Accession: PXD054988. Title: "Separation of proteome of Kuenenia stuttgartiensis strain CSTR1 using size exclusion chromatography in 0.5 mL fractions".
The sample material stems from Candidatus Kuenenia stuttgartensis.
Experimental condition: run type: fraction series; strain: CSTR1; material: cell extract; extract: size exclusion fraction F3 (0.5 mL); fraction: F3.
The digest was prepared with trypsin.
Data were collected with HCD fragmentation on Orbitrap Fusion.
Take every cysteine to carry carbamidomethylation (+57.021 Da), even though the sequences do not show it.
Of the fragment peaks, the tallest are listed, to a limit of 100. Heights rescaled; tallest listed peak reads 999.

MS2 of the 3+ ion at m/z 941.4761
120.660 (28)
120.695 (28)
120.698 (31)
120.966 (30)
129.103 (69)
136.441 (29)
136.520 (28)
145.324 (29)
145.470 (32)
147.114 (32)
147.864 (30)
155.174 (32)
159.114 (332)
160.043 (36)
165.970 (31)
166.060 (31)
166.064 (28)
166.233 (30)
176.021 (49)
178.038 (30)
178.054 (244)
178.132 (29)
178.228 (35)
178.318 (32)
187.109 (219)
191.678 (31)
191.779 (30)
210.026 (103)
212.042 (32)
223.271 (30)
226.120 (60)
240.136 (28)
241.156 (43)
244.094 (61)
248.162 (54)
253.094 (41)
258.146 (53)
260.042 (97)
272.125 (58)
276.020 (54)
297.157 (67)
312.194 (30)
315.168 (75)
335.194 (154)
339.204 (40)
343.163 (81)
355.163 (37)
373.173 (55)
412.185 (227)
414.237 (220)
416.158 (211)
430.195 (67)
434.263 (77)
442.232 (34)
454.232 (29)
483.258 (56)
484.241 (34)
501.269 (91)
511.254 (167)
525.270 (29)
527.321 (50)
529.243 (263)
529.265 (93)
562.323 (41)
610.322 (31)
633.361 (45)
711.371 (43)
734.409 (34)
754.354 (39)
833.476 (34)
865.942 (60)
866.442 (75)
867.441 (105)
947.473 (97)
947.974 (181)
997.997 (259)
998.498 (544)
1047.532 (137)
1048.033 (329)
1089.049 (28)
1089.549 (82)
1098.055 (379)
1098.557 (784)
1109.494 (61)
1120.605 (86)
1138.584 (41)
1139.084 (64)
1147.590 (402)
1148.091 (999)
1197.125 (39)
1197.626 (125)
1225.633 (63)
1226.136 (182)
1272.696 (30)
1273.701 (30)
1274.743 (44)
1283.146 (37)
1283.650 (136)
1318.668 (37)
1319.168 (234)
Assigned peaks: 147.114 -> y1 +K, 248.162 -> y2 +T, 335.194 -> y3 +S, 434.263 -> y4 +V, 562.323 -> y5 +Q, 633.361 -> y6 +A, 734.409 -> y7 +T, 833.476 -> y8 +V, 1272.696 -> y12, 865.942 -> y16^2+, 947.473 -> y17^2+ +Y, 997.997 -> y18^2+ +T, 1047.532 -> y19^2+ +V, 1098.055 -> y20^2+ +T, 1147.590 -> y21^2+ +V, 1197.125 -> y22^2+ +V, 1225.633 -> y23^2+ +G, 1283.146 -> y24^2+ +D, 1318.668 -> y25^2+ +A, 187.109 -> b2 +SV, 258.146 -> b3 +A, 373.173 -> b4 +D, 430.195 -> b5 +G, 529.265 -> b6 +V, 129.103 -> y1-H2O, 1089.049 -> y20-H2O^2+, 1089.549 -> y20-NH3^2+, 1138.584 -> y21-H2O^2+, 1139.084 -> y21-NH3^2+, 240.136 -> b3-H2O, 355.163 -> b4-H2O, 412.185 -> b5-H2O, 511.254 -> b6-H2O, 610.322 -> b7-H2O, 711.371 -> b8-H2O, 159.114 -> a2, 501.269 -> a6, 244.094 -> int(ADG), 272.125 -> int(DGV), 297.157 -> int(QVS-H2O), 315.168 -> int(QVS), 343.163 -> int(VADG), 866.442 -> y16^2+ 13C, 947.974 -> y17^2+ 13C, 998.498 -> y18^2+ 13C, 1048.033 -> y19^2+ 13C, 1098.557 -> y20^2+ 13C, 1148.091 -> y21^2+ 13C, 1273.701 -> y12 13C
Candidate: SVADGVVTVTYQENSPARDVTAQVSTK, near certain, 99%
PTMs: none
Protein's organism: Kuenenia stuttgartiensis
Observed mass: 2821.406 Da
Order taken from the database: S1-V2, Q12-S15, P16-D19